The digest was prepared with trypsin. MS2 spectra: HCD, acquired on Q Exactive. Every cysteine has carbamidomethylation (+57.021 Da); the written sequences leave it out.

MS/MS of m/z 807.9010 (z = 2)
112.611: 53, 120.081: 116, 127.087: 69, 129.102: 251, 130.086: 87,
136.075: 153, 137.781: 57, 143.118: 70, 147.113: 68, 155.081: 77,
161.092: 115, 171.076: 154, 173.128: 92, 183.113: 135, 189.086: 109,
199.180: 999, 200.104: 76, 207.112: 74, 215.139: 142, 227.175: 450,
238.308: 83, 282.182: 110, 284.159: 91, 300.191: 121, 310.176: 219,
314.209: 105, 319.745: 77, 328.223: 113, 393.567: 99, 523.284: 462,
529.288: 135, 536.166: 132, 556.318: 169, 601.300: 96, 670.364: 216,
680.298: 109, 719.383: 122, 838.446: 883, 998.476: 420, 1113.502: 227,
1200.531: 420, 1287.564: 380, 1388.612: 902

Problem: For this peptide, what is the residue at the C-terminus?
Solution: Lysine [K].

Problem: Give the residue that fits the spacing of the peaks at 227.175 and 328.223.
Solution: The gap amounts to 101.048; the matching residue is threonine (T) at residue mass 101.048.

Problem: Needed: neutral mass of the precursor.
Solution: First m/z − 1.00728, then × 2: 1613.787 Da.

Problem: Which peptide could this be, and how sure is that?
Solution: LITSSDCPAFGGVYK (99%)

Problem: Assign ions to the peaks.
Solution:
120.081 Imm-F
129.102 y1-H2O
130.086 y1-NH3
136.075 Imm-Y
147.113 y1
161.092 internal TS-CO
171.076 internal TS-H2O
189.086 internal TS
199.180 a2
215.139 internal IT
227.175 b2
310.176 y2
328.223 b3
523.284 y5
838.446 y8
998.476 y9
1113.502 y10
1200.531 y11
1287.564 y12
1388.612 y13

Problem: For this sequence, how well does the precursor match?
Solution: Calculated m/z: 807.8952; error: +7.1 ppm.